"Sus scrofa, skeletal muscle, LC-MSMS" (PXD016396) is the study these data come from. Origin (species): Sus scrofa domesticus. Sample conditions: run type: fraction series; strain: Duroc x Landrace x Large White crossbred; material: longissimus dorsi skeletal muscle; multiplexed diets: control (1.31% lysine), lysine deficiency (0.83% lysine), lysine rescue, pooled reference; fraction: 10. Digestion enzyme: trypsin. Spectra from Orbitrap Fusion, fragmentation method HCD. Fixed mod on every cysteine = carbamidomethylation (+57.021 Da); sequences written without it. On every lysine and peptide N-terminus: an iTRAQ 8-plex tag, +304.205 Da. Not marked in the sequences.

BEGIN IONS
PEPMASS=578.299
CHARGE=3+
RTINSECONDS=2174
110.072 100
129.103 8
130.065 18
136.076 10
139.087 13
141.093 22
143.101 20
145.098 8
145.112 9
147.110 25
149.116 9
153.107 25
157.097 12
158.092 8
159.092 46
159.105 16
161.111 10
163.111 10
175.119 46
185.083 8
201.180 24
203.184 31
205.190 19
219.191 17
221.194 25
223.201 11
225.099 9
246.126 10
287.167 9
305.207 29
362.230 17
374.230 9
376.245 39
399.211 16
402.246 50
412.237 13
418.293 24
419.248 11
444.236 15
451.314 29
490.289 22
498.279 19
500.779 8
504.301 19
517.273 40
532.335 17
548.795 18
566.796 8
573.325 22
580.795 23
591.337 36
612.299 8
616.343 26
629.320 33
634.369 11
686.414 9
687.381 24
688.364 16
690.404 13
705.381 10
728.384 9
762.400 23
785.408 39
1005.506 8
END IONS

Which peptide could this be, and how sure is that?
AQSNGWGVMVSHR (confidence 0.99)

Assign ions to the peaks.
y1 175.119, y3 399.211, y4 498.279, y5 629.320, y6 728.384, y7 785.408, b1 376.245, b2 504.301, b3 591.337, b4 705.381, b5 762.400, b7 1005.506, y1-NH3 158.092, y5-NH3 612.299, b3-H2O 573.325, b4-H2O 687.381, b4-NH3 688.364, GV-CO internal 129.103, GV internal 157.097, SH internal 225.099, imm. H 110.072, imm. W 159.092

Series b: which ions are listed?
b1, b2, b3, b4, b5 and b7.